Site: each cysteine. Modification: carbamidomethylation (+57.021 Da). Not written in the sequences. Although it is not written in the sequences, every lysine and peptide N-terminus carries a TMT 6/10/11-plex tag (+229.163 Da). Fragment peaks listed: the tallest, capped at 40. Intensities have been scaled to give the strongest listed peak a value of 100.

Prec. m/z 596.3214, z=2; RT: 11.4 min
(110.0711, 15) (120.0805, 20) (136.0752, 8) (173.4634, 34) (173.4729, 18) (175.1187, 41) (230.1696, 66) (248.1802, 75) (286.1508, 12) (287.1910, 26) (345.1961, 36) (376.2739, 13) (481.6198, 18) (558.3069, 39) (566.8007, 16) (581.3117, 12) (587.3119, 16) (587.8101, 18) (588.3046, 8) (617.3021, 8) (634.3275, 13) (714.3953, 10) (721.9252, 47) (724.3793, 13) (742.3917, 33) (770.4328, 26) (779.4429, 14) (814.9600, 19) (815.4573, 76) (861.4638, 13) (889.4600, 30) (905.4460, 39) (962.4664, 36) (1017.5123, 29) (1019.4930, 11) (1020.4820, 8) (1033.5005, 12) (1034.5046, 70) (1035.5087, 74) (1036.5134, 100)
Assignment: GPSSPSFQR 99%
Modifications: only the fixed ones | Precursor error: +3.0 ppm | Matched intensity: 36% | Species: Chaetomium thermophilum | Order not shown by the fragments: P2-S4, P5-S6
Identified fragments:
(110.0711, 15)[n/a] (120.0805, 20)[imm(F)] (136.0752, 8)[n/a] (173.4634, 34)[n/a] (173.4729, 18)[n/a] (175.1187, 41)[y1] (230.1696, 66)[whole tag] (248.1802, 75)[n/a] (286.1508, 12)[y2-17] (287.1910, 26)[b1] (345.1961, 36)[n/a] (376.2739, 13)[n/a] (481.6198, 18)[n/a] (558.3069, 39)[b4] (566.8007, 16)[n/a] (581.3117, 12)[n/a] (587.3119, 16)[parent-18^2] (587.8101, 18)[parent-17^2] (588.3046, 8)[n/a] (617.3021, 8)[y5-17] (634.3275, 13)[y5] (714.3953, 10)[a6] (721.9252, 47)[n/a] (724.3793, 13)[b6-18] (742.3917, 33)[b6] (770.4328, 26)[n/a] (779.4429, 14)[n/a] (814.9600, 19)[n/a] (815.4573, 76)[n/a] (861.4638, 13)[a7] (889.4600, 30)[b7] (905.4460, 39)[y8] (962.4664, 36)[n/a] (1017.5123, 29)[b8] (1019.4930, 11)[n/a] (1020.4820, 8)[n/a] (1033.5005, 12)[n/a] (1034.5046, 70)[n/a] (1035.5087, 74)[n/a] (1036.5134, 100)[n/a]

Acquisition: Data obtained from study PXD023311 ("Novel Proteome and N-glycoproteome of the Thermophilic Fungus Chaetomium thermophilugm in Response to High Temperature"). The sample was prepared from Thermochaetoides thermophila. The sample: strain: CGMCC 3.17990; material: mycelium; medium: CCM medium; time: 3 days growth; temperature: 30, 50 and 55 °C mixed in one TMT set; fraction: 13. Proteolytic enzyme: trypsin. Fragmentation: HCD; instrument: Q Exactive Plus.